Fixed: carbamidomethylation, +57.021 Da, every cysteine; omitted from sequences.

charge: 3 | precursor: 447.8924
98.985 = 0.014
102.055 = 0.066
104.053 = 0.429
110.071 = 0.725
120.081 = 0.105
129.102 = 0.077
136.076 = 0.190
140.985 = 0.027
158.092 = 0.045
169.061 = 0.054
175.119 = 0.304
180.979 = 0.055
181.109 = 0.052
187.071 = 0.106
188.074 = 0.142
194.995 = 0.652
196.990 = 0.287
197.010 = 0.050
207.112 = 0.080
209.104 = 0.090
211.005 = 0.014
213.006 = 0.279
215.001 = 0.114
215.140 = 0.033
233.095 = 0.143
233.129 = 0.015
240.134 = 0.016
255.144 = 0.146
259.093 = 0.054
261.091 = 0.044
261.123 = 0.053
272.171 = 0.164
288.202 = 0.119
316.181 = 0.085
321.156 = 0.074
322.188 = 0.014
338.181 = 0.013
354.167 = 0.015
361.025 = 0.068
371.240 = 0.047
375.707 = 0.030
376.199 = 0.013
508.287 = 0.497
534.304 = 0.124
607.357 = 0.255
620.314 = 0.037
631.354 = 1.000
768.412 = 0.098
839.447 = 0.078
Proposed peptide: MEELAHPYVPR
P(correct): 99%
Chemical formula: C60H92N16O17S
Precursor mass error: +0.5 ppm
Intensity explained: 55%
Cleavages seen: 8 of 10
Observed mass: 1340.655 Da
Order not fixed by the main ion series: M1-E2, E3-L4
What each peak is:
* 102.055 = imm E
* 104.053 = imm M
* 110.071 = imm H
* 136.076 = imm Y
* 158.092 = y1-NH3
* 175.119 = y1
* 181.109 = internal AH-CO
* 209.104 = internal AH
* 233.095 = a2
* 233.129 = internal PY-CO
* 255.144 = y2-NH3
* 259.093 = internal EE
* 261.091 = b2
* 261.123 = internal PY
* 272.171 = y2
* 316.181 = y5^2+
* 322.188 = internal LAH
* 371.240 = y3
* 376.199 = y6-NH3^2+
* 534.304 = y4
* 631.354 = y5
* 768.412 = y6
* 839.447 = y7

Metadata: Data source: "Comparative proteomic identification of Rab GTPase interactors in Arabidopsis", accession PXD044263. The sample was obtained from Arabidopsis thaliana. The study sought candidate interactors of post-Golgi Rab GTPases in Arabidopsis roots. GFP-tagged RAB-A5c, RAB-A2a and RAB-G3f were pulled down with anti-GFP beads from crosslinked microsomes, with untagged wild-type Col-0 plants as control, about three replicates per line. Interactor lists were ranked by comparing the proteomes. Liquid-grown seedling roots treated with NAA; DTSSP crosslinking, microsome solubilisation in CHAPS, anti-GFP magnetic bead co-IP; short SDS-PAGE, in-gel trypsin digestion; C18 nanoLC 60 min gradient, Q Exactive HF, top-12 HCD. Sample conditions: strain: Col-0; material: roots; treatment: naphthyl acetic acid; dose: 5 µM; time: 3 days after treatment (17 days growth); medium: 0.3x Murashige and Skoog, 1% sucrose, liquid; extract: anti-GFP co-immunoprecipitation of crosslinked microsomes. Proteins were cut into peptides with trypsin.